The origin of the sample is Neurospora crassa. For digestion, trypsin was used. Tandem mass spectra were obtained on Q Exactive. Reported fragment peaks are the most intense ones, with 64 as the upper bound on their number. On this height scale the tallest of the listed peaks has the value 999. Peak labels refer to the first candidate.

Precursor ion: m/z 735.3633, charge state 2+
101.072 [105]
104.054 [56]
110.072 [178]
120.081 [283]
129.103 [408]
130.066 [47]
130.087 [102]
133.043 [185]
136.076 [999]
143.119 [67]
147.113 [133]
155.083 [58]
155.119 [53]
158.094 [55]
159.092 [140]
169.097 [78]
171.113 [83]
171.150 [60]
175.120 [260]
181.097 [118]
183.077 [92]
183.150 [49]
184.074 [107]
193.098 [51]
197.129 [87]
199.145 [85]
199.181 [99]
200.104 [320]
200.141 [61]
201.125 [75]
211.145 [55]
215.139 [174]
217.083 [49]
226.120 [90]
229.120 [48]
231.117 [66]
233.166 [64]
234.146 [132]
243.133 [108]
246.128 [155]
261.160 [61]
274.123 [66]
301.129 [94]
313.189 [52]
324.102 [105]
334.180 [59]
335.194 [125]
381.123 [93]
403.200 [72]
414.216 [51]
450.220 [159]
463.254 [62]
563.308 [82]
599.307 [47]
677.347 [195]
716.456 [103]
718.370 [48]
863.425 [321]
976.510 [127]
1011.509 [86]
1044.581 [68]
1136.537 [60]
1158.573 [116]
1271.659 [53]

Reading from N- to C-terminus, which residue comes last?
K = lysine.

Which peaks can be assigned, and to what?
136.08	imm(Y)
129.10	y1-H2O
863.43	y7
677.35	y6
133.04	imm(C(cam))
450.22	y4
159.09	imm(W)
147.11	y1
234.15	y2
976.51	y8
335.19	y3
130.09	y1-NH3
381.12	int. GYC[Carbamidomethyl]
171.11	b2
563.31	y5
143.12	a2
1136.54	y9
334.18	b3
414.22	int. IWN

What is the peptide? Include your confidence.
LGYC[Carbamidomethyl]IWNIDTSK [90%]

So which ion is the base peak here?
The identity of the m/z 136.076 peak is imm(Y): the immonium ion of tyrosine.

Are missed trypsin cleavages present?
No.

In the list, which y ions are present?
y1, y2, y3, y4, y5, y6, y7, y8 and y9.

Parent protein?
Translation repressor/antiviral protein Ski3 (NCU09438, Q7S1X7), residues 542 to 553.